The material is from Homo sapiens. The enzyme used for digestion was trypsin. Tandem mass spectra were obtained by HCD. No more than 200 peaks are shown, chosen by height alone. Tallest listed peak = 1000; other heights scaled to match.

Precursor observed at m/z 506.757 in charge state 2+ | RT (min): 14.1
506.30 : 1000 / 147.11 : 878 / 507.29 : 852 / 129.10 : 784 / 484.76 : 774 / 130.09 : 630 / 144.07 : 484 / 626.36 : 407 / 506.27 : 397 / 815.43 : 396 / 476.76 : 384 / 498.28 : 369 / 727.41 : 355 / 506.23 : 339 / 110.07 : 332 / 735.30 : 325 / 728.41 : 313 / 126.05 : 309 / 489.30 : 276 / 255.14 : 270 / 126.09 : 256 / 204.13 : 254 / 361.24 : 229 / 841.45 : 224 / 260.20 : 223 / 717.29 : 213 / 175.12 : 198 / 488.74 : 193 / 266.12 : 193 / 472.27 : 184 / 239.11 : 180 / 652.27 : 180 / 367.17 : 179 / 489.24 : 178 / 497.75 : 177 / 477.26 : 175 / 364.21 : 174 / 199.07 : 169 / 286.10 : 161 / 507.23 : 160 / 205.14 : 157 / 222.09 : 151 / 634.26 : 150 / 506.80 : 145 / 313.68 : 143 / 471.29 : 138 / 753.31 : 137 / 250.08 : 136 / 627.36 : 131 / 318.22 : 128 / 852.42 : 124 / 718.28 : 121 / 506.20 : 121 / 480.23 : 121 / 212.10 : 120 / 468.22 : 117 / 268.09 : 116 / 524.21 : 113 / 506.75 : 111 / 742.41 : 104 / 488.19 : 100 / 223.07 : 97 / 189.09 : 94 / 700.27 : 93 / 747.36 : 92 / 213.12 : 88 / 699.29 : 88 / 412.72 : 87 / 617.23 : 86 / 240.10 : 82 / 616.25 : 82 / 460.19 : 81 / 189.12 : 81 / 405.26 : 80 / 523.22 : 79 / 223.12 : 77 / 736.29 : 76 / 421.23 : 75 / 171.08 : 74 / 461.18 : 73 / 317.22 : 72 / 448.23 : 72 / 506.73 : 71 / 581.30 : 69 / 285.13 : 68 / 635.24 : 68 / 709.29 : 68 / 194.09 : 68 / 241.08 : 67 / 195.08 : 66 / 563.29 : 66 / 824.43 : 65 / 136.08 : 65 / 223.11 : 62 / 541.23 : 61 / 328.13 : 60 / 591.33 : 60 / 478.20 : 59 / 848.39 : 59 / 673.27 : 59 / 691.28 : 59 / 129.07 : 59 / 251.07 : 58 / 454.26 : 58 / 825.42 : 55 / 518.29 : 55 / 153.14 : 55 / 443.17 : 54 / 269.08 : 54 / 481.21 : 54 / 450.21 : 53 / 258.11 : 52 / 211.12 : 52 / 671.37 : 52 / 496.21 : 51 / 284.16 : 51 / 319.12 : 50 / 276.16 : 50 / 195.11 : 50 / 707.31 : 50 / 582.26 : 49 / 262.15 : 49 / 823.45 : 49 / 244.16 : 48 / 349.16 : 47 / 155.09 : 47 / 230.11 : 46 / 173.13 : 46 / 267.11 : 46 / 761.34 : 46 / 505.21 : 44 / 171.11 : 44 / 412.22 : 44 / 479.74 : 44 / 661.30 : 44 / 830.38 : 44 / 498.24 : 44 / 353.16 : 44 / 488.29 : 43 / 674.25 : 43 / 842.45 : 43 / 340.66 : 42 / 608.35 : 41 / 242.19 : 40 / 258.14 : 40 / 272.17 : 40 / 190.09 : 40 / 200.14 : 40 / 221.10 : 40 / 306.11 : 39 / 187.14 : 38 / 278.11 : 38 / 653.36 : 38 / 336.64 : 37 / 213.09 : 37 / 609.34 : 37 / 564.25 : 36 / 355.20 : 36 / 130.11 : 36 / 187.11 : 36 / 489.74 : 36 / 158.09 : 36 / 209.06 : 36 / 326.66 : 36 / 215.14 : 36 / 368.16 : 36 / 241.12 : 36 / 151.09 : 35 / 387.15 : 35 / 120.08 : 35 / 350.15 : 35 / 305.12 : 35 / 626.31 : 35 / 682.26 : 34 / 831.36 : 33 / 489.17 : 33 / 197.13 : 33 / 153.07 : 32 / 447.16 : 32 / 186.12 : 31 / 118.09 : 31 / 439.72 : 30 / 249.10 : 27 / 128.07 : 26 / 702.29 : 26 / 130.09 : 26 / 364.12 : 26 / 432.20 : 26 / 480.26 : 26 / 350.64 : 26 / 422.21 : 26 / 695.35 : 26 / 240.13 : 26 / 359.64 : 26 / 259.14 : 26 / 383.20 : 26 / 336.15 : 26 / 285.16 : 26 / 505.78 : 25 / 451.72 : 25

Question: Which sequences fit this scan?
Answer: (ac)-ENTHQTLK
Est. probability: 99%
Close rivals: n/a

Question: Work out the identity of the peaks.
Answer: 110.07 (imm. H), 129.10 (y1-H2O+), 130.09 (y1-NH3+), 130.11 (y1-H2O+ iso1), 144.07 (a1+), 147.11 (y1+), 187.14 (int. TL-CO), 197.13 (int. TL-H2O), 211.12 (int. TH-CO), 212.10 (int. QT-H2O), 215.14 (int. TL), 221.10 (int. TH-H2O), 230.11 (int. QT), 239.11 (int. TH), 242.19 (y2-H2O+), 258.11 (a2+), 260.20 (y2+), 266.12 (int. HQ), 268.09 (b2-H2O+), 269.08 (b2-NH3+), 286.10 (b2+), 313.68 (y5++), 349.16 (int. THQ-H2O), 353.16 (int. NTH), 355.20 (y6-H2O++), 361.24 (y3+), 364.21 (y6++), 367.17 (int. THQ), 368.16 (b6-H2O++), 387.15 (b3+), 412.22 (y7-H2O++), 412.72 (y7-NH3++), 421.23 (y7++), 468.22 (int. THQT), 471.29 (y4-H2O+), 472.27 (y4-NH3+), 480.26 (int. HQTL), 481.21 (int. NTHQ), 489.30 (y4+), 496.21 (a4+), 497.75 (p-H2O++), 498.24 (p-NH3++), 506.75 (p++), 524.21 (b4+), 608.35 (y5-H2O+), 609.34 (y5-NH3+), 626.36 (y5+), 634.26 (b5-H2O+), 635.24 (b5-NH3+), 652.27 (b5+), 727.41 (y6+), 735.30 (b6-H2O+), 736.29 (b6-NH3+), 753.31 (b6+), 823.45 (y7-H2O+), 824.43 (y7-NH3+), 841.45 (y7+), 842.45 (y7+ iso1), 848.39 (b7-H2O+)

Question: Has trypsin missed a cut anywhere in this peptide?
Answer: Missed cleavages: none.

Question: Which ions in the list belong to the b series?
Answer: b2, b3, b4, b5 and b6.

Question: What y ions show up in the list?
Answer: y1, y2, y3, y4, y5, y6 and y7.